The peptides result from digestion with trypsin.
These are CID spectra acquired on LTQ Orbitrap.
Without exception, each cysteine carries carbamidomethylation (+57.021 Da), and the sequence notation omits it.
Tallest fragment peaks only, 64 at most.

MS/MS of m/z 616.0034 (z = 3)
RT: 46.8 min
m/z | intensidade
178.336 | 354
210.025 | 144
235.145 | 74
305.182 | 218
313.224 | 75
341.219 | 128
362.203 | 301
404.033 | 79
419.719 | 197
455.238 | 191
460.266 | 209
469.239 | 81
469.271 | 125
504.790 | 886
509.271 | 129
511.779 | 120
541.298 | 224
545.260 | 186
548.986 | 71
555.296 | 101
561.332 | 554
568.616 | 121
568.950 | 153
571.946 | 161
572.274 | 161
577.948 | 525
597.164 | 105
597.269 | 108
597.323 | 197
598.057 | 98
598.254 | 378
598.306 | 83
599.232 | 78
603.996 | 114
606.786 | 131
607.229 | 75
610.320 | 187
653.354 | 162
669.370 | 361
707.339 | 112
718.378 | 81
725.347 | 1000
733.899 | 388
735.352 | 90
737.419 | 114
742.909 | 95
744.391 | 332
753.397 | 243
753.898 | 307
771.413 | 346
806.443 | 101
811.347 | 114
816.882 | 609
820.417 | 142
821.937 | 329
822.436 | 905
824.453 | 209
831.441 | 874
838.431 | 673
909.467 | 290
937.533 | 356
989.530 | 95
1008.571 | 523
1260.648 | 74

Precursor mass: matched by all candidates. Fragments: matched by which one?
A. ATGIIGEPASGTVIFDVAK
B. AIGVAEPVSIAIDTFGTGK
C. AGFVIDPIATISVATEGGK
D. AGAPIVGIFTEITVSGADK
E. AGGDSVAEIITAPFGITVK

Answer: B, AIGVAEPVSIAIDTFGTGK.

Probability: 99%
Ions assigned: 725.35 [y7], 822.44 [y17-H2O++], 831.44 [y17++], 838.43 [y8], 1008.57 [b11], 937.53 [b10], 744.39 [y15-H2O++], 753.90 [y15++ 13C], 362.20 [y4], 909.47 [y9], 753.40 [y15++], 541.30 [b6], 305.18 [y3], 824.45 [b9], 419.72 [y8++], 455.24 [y9++], 610.32 [y6], 653.35 [y13++], 820.42 [y8-H2O], 509.27 [y5], 341.22 [b4], 511.78 [y10++], 737.42 [b8], 707.34 [y7-H2O], 555.30 [y11++], 806.44 [b9-H2O], 313.22 [a4]